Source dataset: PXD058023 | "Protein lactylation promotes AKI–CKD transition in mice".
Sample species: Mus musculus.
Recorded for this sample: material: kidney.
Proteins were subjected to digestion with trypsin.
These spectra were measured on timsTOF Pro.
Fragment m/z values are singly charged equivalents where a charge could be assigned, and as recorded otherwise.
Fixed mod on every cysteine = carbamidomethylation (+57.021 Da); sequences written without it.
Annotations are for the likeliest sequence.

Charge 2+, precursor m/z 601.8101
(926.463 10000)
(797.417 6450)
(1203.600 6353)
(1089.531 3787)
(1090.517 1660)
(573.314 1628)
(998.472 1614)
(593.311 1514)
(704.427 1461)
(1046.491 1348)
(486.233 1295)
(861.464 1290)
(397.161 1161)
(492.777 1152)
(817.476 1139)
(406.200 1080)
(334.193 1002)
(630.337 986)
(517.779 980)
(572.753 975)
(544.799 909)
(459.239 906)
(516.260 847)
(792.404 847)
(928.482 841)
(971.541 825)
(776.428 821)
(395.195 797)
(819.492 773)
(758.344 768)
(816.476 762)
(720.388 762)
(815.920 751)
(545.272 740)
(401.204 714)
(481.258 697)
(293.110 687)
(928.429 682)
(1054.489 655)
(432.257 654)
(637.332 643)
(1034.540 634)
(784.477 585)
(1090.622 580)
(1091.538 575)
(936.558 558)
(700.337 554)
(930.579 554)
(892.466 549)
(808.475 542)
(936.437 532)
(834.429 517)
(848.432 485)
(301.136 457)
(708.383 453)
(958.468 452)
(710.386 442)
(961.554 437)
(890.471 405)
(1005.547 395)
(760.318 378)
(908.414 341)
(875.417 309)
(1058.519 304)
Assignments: 710.386 is y(4) | 797.417 is y(5) +S | 926.463 is y(6) +E | 1089.531 is y(7) +Y | 545.272 is y(7) 2+ | 406.200 is b(3) +IYE
Ranked matches:
  IYESK[+86.0368]YWK: toss-up
  IYESKYWK[+86.0368]: long shot
Positional isomers that this scan does not fully resolve.
Protein match: Pre-mRNA-splicing factor 38A (Prpf38a, Q4FK66)
Organism: Mus musculus